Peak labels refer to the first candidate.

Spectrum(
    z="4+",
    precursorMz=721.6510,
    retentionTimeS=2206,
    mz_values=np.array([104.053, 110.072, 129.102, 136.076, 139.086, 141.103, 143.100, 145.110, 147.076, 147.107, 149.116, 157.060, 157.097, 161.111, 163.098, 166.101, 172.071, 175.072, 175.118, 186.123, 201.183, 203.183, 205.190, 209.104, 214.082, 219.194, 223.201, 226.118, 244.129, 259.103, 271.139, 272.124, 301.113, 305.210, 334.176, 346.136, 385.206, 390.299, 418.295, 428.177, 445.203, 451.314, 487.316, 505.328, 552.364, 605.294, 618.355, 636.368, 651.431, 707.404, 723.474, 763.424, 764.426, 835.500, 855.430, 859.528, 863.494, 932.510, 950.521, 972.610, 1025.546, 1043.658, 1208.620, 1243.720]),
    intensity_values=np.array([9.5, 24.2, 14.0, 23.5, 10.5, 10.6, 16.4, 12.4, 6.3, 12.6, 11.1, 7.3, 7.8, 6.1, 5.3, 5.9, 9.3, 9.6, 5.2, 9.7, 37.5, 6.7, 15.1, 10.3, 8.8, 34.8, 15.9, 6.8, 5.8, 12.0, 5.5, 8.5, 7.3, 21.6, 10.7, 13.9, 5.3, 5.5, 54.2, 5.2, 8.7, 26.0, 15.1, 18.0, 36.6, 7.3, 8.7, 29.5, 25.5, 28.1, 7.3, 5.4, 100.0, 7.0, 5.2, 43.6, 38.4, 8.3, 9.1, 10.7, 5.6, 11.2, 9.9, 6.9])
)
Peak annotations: 451.314 y1 | 552.364 y2 | 651.431 y3 | 859.528 y5 | 972.610 y6 | 1243.720 y9 | 418.295 b1 | 505.328 b2 | 636.368 b3 | 707.404 b4 | 764.426 b5 | 863.494 b6 | 950.521 b7 | 1208.620 b10 | 487.316 b2-H2O | 618.355 b3-H2O | 932.510 b7-H2O | 390.299 a1 | 835.500 a6 | 129.102 internal GV-CO | 147.076 internal SS-CO | 157.060 internal SS-H2O | 157.097 internal GV | 172.071 internal GN | 175.072 internal SS | 209.104 internal HA | 226.118 internal GVS-H2O | 244.129 internal GVS | 259.103 internal SGN | 271.139 internal GNV | 272.124 internal AEA | 334.176 internal GYL | 346.136 internal SSGN | 385.206 internal LAEA | 104.053 M immonium | 110.072 H immonium | 136.076 Y immonium | 305.210 cleaved tag
Suggested sequence: [iTRAQ8plex]-ISMAGVSSGNVGYLAEAIHAVTK[iTRAQ8plex]
Certainty: 0.99
Elemental formula: C113[13C]14H211N33[15N]2O38S | Calculated mass: 2882.5785 Da | Error: -1.3 ppm | Share of listed intensity explained: 71% | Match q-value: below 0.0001 | Protein: Aspartate aminotransferase (A0A3Q1GDW7) | Precursor neutral mass: 2882.575 Da

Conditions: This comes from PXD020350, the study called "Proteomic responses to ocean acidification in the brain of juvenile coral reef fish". The sample originates from Acanthochromis polyacanthus. Conditions of this sample: material: whole brain; time: juvenile, 5 weeks old; extract: protein, tryptic peptides, SCX fractionated; mixed channels: control and elevated CO2 (short-term, long-term, inter-generational) for sensitive and tolerant parental phenotypes. Proteolysis: trypsin. The instrument in this experiment was Q Exactive HF.